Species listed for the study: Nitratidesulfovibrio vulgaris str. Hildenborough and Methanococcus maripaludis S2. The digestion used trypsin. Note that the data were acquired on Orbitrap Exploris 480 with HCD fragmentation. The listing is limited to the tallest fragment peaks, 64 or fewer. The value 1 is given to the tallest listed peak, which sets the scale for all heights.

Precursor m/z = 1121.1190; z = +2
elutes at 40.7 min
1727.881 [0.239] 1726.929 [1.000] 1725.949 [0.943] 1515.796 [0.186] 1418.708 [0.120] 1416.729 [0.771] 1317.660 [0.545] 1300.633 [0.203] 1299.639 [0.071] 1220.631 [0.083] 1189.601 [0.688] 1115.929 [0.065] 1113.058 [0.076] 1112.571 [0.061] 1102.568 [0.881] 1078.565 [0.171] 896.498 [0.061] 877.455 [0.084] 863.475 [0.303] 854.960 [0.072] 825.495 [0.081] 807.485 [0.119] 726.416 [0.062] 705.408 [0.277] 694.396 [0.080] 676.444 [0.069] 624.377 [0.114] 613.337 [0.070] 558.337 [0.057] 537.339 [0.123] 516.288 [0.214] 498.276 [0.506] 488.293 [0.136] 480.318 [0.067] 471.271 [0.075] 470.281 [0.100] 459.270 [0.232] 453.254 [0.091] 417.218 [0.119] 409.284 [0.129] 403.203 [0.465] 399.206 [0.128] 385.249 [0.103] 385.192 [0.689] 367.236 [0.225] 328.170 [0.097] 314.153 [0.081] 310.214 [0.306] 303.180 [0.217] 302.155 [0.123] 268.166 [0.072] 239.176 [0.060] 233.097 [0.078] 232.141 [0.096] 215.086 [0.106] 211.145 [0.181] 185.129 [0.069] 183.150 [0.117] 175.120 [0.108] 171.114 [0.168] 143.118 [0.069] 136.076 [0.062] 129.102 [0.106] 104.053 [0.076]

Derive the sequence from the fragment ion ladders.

Neutral mass 2240.223 Da (precursor m/z 1121.1190, 2+).

From the C-terminus, the y series, with water plus one proton (19.018) as its origin:
y1 175.120: +156.102 = R
y2 232.141: +57.021 = G
y3 303.180: +71.039 = A
y ion 459.270: +156.090 = a gap consistent with R, or G + V
y ion 558.337: +99.067 = V
y ion 705.408: +147.071 = F
y ion 877.455: +172.047 = a gap consistent with D + G
y ion 1102.568: +225.113 = a gap consistent with P + Q
y ion 1189.601: +87.033 = S
y ion 1317.660: +128.059 = Q
y ion 1416.729: +99.069 = V
y ion 1515.796: +99.067 = V
y ion 1725.949: +210.153 = a gap consistent with L/I + P
Step from the final y ion to the whole peptide (MH+): 515.28 = a stretch that the mass alone does not identify

Starting from a proton (1.007), the b series reads from the N-terminus:
b2 171.114: +170.107 = a gap consistent with A + V, or G + L/I
b3 302.155: +131.041 = M
b4 403.203: +101.048 = T
b5 516.288: +113.085 = L/I
b6 613.337: +97.049 = P
b8 825.495: +212.158 = a gap consistent with L/I + V

Across the two ladders, b 613.337 to the complement of y 1515.796: 113.10 = L/I

From these steps alone: [170.107]MTLPLVVQS[225.113][172.047]FV[156.090]AGR. L = Leu or Ile.

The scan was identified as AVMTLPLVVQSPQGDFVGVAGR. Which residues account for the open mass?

- AV: calculated 170.106, observed 170.107
- PQ: calculated 225.111, observed 225.113
- GD: calculated 172.048, observed 172.047
- GV: calculated 156.090, observed 156.090
Calculated mass 2240.199 Da; observed 2240.223 Da.

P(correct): 99%
Fragment matches:
104.053 imm. M
143.118 a2+
171.114 b2+
175.120 y1+
183.150 int(LP-CO)
211.145 int(LP)
215.086 int(MT-H2O)
232.141 y2+
233.097 int(MT)
302.155 b3+
303.180 y3+
310.214 int(PLV)
385.192 b4-H2O+
403.203 b4+
409.284 int(PLVV)
459.270 y5+
488.293 a5+
498.276 b5-H2O+
516.288 b5+
537.339 int(PLVVQ)
558.337 y6+
613.337 b6+
624.377 int(PLVVQS)
705.408 y7+
807.485 b8-H2O+
825.495 b8+
854.960 y17-NH3++
863.475 y17++
877.455 y9+
1102.568 y11+
1189.601 y12+
1299.639 y13-H2O+
1300.633 y13-NH3+
1317.660 y13+
1416.729 y14+
1515.796 y15+
1725.949 y17+